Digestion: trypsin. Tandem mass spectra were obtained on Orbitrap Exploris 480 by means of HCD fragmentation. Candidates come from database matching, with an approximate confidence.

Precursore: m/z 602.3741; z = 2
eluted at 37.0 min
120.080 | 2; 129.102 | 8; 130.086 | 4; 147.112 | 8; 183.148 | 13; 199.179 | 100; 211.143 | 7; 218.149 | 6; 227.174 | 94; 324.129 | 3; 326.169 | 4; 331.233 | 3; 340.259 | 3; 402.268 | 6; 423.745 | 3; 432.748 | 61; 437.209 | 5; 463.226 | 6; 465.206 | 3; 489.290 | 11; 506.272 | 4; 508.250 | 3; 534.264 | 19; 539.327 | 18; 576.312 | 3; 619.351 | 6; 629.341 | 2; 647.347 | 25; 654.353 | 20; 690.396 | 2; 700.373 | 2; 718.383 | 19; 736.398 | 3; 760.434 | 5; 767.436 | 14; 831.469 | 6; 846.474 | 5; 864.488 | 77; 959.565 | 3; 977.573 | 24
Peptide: IILPIDHALAK 99%
Modified residues: none | Intensity explained: 90% | Bond coverage: 9 of 10 | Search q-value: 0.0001
Peak identities: 199.179 = a2+; 227.174 = b2+; 864.488 = y8+; 432.748 = y8++; 647.347 = int PIDHAL; 977.573 = y9+; 654.353 = y6+; 534.264 = int PIDHA; 539.327 = y5+; 767.436 = y7+; 183.148 = int LP-CO; 489.290 = y9++; 129.102 = y1-H2O+; 147.112 = y1+; 211.143 = int LP; 402.268 = y4+; 463.226 = int PIDH; 218.149 = y2+; 846.474 = y8-H2O+; 437.209 = int IDHA; 130.086 = y1-NH3+; 326.169 = int PID; 959.565 = y9-H2O+; 331.233 = y3+; 340.259 = b3+; 423.745 = y8-H2O++; 324.129 = int DHA